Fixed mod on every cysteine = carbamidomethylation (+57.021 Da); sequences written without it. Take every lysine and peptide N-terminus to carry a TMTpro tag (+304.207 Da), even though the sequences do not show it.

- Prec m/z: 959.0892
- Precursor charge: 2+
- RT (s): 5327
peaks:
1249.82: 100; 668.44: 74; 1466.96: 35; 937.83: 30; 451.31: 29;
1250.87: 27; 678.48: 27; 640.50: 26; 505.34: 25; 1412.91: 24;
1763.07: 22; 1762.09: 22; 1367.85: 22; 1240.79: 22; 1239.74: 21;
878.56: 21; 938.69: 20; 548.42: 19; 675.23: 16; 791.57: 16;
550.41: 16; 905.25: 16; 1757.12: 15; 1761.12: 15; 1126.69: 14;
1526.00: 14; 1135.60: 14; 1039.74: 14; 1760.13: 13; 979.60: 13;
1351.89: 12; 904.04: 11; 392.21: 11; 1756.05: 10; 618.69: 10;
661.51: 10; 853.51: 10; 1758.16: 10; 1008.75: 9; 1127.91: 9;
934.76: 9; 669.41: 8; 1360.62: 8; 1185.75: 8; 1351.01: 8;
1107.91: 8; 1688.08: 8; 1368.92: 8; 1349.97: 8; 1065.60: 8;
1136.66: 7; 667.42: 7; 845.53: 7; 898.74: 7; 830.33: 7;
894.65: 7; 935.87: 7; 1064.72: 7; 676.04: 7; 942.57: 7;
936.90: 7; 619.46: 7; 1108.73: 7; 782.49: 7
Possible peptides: {"SLYPLTFIQVK": "very strong, 99%"}
Modifications: only the fixed ones | Precursor error: +0.3 ppm | Cleavages seen: 9 of 10 | Species: Homo sapiens | Order taken from the database: P4-L5
Identified fragments:
b1 392.21
y1 451.31
b2 505.34
y2 550.41
a3 640.50
y3-NH3 661.51
b3 668.44
b3 13C 669.41
y3 678.48
y4 791.57
b5 878.56
b6 979.60
y6 1039.74
b7 1126.69
b8 1239.74
y8 1249.82
y8 13C 1250.87
b9-H2O 1349.97
b9 1367.85
b9 13C 1368.92
y9 1412.91
b10 1466.96
y10 1526.00

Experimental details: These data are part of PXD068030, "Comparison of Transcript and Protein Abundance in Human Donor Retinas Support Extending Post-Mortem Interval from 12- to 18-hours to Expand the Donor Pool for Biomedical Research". The sample was obtained from Homo sapiens. The sample: material: retina (macular punch inferior to fovea); mixed in multiplex: post-mortem interval 12 h and 18 h, 7 donors; fraction: high pH fraction 40% acetonitrile. The protease used was trypsin. MS instrument: Orbitrap Eclipse | fragmentation: CID. Fragment masses are of low resolution, good to about 0.5 m/z.